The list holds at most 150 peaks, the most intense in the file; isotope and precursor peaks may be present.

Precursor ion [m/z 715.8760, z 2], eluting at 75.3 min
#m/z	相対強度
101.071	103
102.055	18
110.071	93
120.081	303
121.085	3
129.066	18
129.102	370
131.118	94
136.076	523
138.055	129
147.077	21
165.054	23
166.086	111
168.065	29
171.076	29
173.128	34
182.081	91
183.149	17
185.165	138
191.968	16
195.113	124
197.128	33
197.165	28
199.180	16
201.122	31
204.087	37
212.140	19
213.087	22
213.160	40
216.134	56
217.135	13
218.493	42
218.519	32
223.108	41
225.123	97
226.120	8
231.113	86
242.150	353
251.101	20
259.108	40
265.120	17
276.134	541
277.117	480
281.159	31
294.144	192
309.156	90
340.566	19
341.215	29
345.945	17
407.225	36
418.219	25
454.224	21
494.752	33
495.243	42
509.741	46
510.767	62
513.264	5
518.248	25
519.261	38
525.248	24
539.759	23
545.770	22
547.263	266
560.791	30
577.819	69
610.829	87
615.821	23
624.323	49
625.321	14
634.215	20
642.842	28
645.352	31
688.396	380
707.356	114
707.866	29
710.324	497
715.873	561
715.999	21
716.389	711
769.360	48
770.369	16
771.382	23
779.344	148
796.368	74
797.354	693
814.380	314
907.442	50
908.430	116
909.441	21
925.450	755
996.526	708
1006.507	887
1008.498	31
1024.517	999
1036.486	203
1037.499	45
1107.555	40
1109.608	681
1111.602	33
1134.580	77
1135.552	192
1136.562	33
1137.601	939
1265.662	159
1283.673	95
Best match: RFNEYSKVLQF
P(correct): 99%
Chemical formula: C67H99N17O18
Share of listed intensity explained: 70%
Bond coverage: 8 of 10
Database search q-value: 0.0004
Protein: Intermembrane lipid transfer protein VPS13C (VPS13C, Q709C8)
Species: Homo sapiens
Observed mass: 1429.737 Da
Matched peaks:
1024.517	b8
1137.601	b9
1006.507	b8-H2O
925.450	b7
996.526	a8
797.354	b6
1109.608	a9
715.873	parent 2+
276.134	y2-H2O
136.076	Imm-Y
710.324	b5
277.117	y2-NH3
242.150	int(LQ)
120.081	Imm-F
547.263	b4
294.144	y2
1265.662	b10
779.344	b6-H2O
185.165	int(VL-CO)
908.430	b7-NH3
707.356	parent-NH3 2+
166.086	y1
101.071	Imm-Q
216.134	int(SK)
907.442	b7-H2O
624.323	b10-H2O 2+
769.360	a6
223.108	int(YS-CO)
213.160	int(VL)
407.225	y3
560.791	b9-NH3 2+
341.215	int(VLQ)
418.219	b3
909.441	b7-NH3 isotope
454.224	b7-H2O 2+
251.101	int(YS)
102.055	Imm-E
770.369	a6 isotope
217.135	int(SK) isotope
121.085	Imm-F isotope

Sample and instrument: Origin (species): Homo sapiens. Conditions of this sample: extract: MHC class I immunoprecipitated peptides. Note that the peptides were measured with no protease digestion. Instrument: orbitrap.